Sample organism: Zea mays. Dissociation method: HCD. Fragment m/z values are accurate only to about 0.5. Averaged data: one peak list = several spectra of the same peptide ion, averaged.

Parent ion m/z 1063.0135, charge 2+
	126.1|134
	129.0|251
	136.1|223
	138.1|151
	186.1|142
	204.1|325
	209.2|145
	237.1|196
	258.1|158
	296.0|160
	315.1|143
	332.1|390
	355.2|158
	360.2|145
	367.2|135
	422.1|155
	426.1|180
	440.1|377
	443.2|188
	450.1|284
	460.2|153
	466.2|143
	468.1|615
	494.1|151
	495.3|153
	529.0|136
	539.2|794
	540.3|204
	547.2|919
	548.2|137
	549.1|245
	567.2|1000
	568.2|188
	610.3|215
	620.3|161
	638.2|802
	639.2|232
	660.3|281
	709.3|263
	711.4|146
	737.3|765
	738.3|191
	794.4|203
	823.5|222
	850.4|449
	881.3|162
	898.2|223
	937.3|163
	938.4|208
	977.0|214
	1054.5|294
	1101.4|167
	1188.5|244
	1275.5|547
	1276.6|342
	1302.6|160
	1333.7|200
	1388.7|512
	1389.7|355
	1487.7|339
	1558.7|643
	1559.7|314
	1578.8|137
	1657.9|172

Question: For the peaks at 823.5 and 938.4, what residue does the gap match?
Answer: Peak-to-peak difference 114.9; matches aspartate (D), residue mass 115.0.

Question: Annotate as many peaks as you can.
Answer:
y3	332.1
y4	460.2
y5	547.2
y6	660.3
y7	823.5
y8	938.4
y9	1101.4
y10	1188.5
y11	1275.5
y12	1388.7
y13	1487.7
y14	1558.7
y15	1657.9
y16++	898.2
y18++	977.0
b5	468.1
b6	567.2
b7	638.2
b8	737.3
b9	850.4
b10	937.3
b13	1302.6
b15	1578.8
y1-H2O	129.0
y2-NH3	258.1
y3-NH3	315.1
y4-NH3	443.2
b5-H2O	450.1
b6-H2O	549.1
b7-H2O	620.3
a5	440.1
a6	539.2
a7	610.3
a8	709.3
imm(Y)	136.1
y5 isotope	548.2
b6 isotope	568.2
b7 isotope	639.2
b8 isotope	738.3
y11 isotope	1276.6
y12 isotope	1389.7
y14 isotope	1559.7

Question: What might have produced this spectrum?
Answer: GDGTHVAVLSSYDYISQGQK (near certain, 99%)

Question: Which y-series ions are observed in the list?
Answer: y3, y4, y5, y6, y7, y8, y9, y10, y11, y12, y13, y14, y15, y16 and y18.